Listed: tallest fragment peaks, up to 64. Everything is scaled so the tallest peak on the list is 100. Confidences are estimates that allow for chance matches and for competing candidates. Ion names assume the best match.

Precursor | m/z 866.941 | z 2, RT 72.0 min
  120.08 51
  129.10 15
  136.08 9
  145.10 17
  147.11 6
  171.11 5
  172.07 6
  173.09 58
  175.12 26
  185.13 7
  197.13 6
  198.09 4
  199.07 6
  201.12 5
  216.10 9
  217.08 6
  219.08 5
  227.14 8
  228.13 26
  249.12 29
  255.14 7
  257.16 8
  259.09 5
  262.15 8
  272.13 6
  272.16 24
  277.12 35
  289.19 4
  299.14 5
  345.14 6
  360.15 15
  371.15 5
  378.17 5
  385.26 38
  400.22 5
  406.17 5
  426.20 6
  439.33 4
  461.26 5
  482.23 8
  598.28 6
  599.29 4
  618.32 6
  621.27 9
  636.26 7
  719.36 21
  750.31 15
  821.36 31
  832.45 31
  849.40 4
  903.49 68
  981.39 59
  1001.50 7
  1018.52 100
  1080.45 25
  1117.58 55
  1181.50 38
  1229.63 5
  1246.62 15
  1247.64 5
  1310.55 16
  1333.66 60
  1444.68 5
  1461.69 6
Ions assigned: {"175.12": "y1+ +R", "262.15": "y2+ +S", "618.32": "y5+ +NEL", "719.36": "y6+ +T", "832.45": "y7+ +L", "903.49": "y8+ +A", "1018.52": "y9+ +N[Deamidated]", "1117.58": "y10+ +V", "1246.62": "y11+ +E", "1333.66": "y12+ +S", "1461.69": "y13+ +Q", "173.09": "b2+ +TA", "272.16": "b3+ +V", "400.22": "b4+ +Q", "1229.63": "b12+", "1001.50": "y9-NH3+", "1444.68": "y13-NH3+", "598.28": "b6-H2O+", "145.10": "a2+", "171.11": "int(AV)", "185.13": "int(AL)", "198.09": "int(QS-H2O)", "199.07": "int(SE-H2O)", "201.12": "int(LS)", "216.10": "int(QS)", "217.08": "int(SE)", "228.13": "int(VQ)", "345.14": "int(QSE)", "599.29": "b6-H2O+ isotope", "1247.64": "y11+ isotope"}
Call: TAVQSEVN[Deamidated]ALTNELSR
How sure: confident
Modifications: deamidation on N8
Theoretical neutral mass: 1731.8639 Da
Matched intensity: 55%
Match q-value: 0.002
Residues whose order the peaks leave open: T1-A2, E13-L14

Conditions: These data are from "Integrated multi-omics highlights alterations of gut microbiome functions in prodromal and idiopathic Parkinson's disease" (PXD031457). The sample: organism: human gut metagenome; material: feces. Protein digestion was performed with trypsin. Acquisition was done on Q Exactive HF.